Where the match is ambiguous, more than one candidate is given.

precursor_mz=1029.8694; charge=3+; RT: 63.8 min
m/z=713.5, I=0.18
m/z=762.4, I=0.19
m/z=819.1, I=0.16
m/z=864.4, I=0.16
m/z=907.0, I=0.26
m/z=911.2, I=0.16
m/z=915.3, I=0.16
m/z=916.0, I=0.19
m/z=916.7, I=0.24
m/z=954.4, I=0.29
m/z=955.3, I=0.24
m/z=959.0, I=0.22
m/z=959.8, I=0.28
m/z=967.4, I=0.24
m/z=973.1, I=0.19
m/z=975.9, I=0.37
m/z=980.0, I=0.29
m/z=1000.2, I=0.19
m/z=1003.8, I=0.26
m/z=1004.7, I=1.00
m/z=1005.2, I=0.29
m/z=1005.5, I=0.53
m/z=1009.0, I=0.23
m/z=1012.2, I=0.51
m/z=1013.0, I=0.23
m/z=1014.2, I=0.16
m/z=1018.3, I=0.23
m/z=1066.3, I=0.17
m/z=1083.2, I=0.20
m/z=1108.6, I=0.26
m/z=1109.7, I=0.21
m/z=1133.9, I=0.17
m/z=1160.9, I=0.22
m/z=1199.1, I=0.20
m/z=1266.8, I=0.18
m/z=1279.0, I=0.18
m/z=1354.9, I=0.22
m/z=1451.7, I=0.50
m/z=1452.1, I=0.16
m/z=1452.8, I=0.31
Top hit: VRGEEEIPDGAVAVLTPDMPDVLSHVSVR (weak)
Ion assignments:
ion	m/z
y13	1451.7
y19^2	1003.8
y10	1108.6
y10+i	1109.7
b18-H2O^2	916.0
b16^2	819.1

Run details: The sample comes from Arabidopsis thaliana. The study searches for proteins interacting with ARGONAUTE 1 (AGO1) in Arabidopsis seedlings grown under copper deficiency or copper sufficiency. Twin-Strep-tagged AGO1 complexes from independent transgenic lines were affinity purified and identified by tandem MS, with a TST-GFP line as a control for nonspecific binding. Sample conditions: strain: Col-0; material: seedlings; time: 12 days growth; extract: Strep-Tactin affinity purification of TST-AGO1 complexes. The protein sample was treated with trypsin for digestion. Setup: Orbitrap Fusion, CID. Fragment tolerance: 0.5 m/z.